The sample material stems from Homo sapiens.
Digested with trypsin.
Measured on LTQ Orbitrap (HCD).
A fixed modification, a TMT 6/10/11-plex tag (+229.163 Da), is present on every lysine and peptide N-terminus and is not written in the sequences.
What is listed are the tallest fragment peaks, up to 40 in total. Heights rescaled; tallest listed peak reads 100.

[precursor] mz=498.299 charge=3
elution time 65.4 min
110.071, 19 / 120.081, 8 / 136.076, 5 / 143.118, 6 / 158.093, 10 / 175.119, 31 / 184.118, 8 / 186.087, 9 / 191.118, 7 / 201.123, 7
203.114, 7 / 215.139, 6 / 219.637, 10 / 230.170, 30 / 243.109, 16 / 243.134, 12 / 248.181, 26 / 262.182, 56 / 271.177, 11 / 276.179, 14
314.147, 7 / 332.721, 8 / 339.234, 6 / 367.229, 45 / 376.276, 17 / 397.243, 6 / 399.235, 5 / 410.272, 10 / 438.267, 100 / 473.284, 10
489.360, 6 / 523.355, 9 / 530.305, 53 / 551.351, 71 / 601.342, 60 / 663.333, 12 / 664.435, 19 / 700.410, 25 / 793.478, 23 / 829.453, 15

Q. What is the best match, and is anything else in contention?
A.
1. HAILEVAGGQLR | very high, 99%

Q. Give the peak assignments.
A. 110.071 = imm(H), 158.093 = y1-17, 175.119 = y1, 184.118 = b1^2+, 186.087 = internal-GQ, 215.139 = internal-LE-28, 219.637 = b2^2+, 230.170 = tag ion, 243.109 = internal-GGQ, 243.134 = internal-LE, 271.177 = y2-17, 276.179 = b3^2+, 314.147 = internal-AGGQ, 332.721 = b4^2+, 339.234 = a1, 367.229 = b1, 397.243 = b5^2+, 399.235 = y3-17, 410.272 = a2, 438.267 = b2, 473.284 = y4, 523.355 = a3, 530.305 = y5, 551.351 = b3, 601.342 = y6, 664.435 = b4, 700.410 = y7, 793.478 = b5, 829.453 = y8

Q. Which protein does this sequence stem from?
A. Aprataxin and PNK-like factor (APLF, Q8IW19), residues 42 to 53.